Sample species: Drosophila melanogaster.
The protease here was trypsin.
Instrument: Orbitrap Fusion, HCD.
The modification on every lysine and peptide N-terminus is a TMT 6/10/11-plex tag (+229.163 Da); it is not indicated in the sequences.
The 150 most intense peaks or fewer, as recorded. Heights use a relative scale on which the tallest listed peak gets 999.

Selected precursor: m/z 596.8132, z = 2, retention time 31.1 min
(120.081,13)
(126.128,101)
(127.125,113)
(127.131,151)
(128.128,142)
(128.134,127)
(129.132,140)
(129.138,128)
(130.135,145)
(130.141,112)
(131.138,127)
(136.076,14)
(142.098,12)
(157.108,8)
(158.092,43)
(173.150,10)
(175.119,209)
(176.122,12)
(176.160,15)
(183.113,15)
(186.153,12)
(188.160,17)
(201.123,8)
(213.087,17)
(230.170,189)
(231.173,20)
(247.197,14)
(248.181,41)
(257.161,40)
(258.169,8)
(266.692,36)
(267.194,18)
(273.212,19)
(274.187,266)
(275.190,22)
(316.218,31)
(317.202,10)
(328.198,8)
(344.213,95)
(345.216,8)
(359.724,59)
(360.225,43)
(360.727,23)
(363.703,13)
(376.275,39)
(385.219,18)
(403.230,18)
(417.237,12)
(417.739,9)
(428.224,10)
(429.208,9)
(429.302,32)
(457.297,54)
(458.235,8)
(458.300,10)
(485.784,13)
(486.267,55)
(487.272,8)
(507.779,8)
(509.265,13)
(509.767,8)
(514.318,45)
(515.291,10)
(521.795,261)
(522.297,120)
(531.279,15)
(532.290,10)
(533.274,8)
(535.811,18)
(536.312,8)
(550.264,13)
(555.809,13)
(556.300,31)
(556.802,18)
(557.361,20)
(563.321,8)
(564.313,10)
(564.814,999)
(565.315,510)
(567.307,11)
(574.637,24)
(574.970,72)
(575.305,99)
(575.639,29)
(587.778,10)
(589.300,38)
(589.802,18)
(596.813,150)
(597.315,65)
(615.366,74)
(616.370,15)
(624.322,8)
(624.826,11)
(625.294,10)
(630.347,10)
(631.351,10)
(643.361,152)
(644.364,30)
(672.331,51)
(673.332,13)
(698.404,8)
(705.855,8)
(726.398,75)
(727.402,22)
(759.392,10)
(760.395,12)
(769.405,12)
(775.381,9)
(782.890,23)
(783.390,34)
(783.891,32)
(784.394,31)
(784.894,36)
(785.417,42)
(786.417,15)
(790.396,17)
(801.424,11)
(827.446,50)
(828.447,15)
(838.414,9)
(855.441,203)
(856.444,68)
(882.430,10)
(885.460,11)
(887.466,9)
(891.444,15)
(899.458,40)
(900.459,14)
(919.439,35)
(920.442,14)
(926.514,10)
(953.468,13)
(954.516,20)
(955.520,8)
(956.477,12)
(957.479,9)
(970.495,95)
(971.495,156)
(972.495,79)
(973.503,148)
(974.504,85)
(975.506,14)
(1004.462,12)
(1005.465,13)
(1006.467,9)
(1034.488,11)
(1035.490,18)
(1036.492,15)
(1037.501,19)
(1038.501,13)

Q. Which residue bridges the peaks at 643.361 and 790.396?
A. The separation is 147.035, consistent with methionine (M) with oxidation at residue mass 147.035.

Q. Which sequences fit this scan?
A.
1) NLGEM(+15.99)EVR | 0.99

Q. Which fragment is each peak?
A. [(175.119, "y1"), (274.187, "y2"), (403.230, "y3"), (550.264, "y4"), (344.213, "b1"), (457.297, "b2"), (514.318, "b3"), (643.361, "b4"), (790.396, "b5"), (919.439, "b6"), (157.108, "y1-H2O"), (158.092, "y1-NH3"), (257.161, "y2-NH3"), (385.219, "y3-H2O"), (486.267, "y4-CH4SO"), (672.331, "y6-CH4SO"), (785.417, "y7-CH4SO"), (726.398, "b5-CH4SO"), (855.441, "b6-CH4SO"), (316.218, "a1"), (429.302, "a2"), (615.366, "a4"), (891.444, "a6"), (564.814, "parent-CH4SO++"), (596.813, "parent++"), (230.170, "intact tag"), (126.128, "tag reporter"), (127.125, "tag reporter"), (127.131, "tag reporter"), (128.128, "tag reporter"), (128.134, "tag reporter"), (129.132, "tag reporter"), (129.138, "tag reporter"), (130.135, "tag reporter"), (130.141, "tag reporter"), (131.138, "tag reporter"), (176.122, "y1 isotope"), (231.173, "intact tag isotope"), (275.190, "y2 isotope"), (345.216, "b1 isotope"), (458.300, "b2 isotope"), (487.272, "y4-CH4SO isotope"), (565.315, "parent-CH4SO++ isotope"), (597.315, "parent++ isotope"), (616.370, "a4 isotope"), (644.364, "b4 isotope"), (673.332, "y6-CH4SO isotope"), (727.402, "b5-CH4SO isotope"), (786.417, "y7-CH4SO isotope"), (856.444, "b6-CH4SO isotope"), (920.442, "b6 isotope")]

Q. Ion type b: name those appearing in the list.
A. b1, b2, b3, b4, b5 and b6.

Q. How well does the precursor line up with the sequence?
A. The error is -0.2 ppm relative to the theoretical m/z of 596.8133.

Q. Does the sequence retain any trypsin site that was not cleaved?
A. None.

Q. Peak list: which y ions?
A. y1, y2, y3 and y4.